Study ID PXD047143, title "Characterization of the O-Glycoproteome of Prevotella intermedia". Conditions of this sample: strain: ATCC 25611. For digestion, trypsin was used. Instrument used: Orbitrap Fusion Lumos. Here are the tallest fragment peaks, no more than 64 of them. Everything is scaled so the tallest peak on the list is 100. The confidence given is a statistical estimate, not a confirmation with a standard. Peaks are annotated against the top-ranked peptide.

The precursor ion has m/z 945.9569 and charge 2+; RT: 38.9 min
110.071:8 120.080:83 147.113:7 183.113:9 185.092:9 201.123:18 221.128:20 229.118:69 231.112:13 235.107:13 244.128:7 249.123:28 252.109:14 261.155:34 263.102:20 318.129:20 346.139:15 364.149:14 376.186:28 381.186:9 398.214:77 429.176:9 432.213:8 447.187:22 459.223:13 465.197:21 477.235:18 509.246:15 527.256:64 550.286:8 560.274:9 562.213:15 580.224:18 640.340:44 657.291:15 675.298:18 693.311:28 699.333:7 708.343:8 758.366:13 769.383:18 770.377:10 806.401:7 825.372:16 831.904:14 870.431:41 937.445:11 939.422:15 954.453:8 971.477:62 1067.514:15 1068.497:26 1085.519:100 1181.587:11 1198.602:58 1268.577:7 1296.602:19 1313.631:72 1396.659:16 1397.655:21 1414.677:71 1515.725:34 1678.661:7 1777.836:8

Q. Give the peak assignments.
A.
147.113	y1 +K
261.155	y2 +N
398.214	y3 +H
527.256	y4 +E
640.340	y5 +I
769.383	y6 +E
870.431	y7 +T
971.477	y8 +T
1085.519	y9 +N
1198.602	y10 +L
1313.631	y11 +D
1414.677	y12 +T
1515.725	y13 +T
758.366	y13^2
831.904	y14^2 +F
1777.836	y15 +D
229.118	b2 +ID
376.186	b3 +F
477.235	b4 +T
693.311	b6 +TD
244.128	y2-17
381.186	y3-17
509.246	y4-18
954.453	y8-17
1067.514	y9-18
1068.497	y9-17
1181.587	y10-17
1296.602	y11-17
1396.659	y12-18
1397.655	y12-17
699.333	y12-17^2
459.223	b4-18
560.274	b5-18
675.298	b6-18
201.123	a2
937.445	parent-17^2
221.128	int(FT-28)
231.112	int(FT-18)
235.107	int(DF-28)
249.123	int(FT)
252.109	int(HN)
263.102	int(DF)
318.129	int(TTD)
346.139	int(DFT-18)
364.149	int(DFT)
465.197	int(DFTT)
110.071	Imm-H
120.080	Imm-F

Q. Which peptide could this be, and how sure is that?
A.
#1 IDFTTDLNTTEIEHNK - 0.99

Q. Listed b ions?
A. b2, b3, b4 and b6.

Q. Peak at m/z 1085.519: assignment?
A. The ion observed at m/z 1085.519 is y9. It represents the last 9 residues (NTTEIEHNK), charge 1+.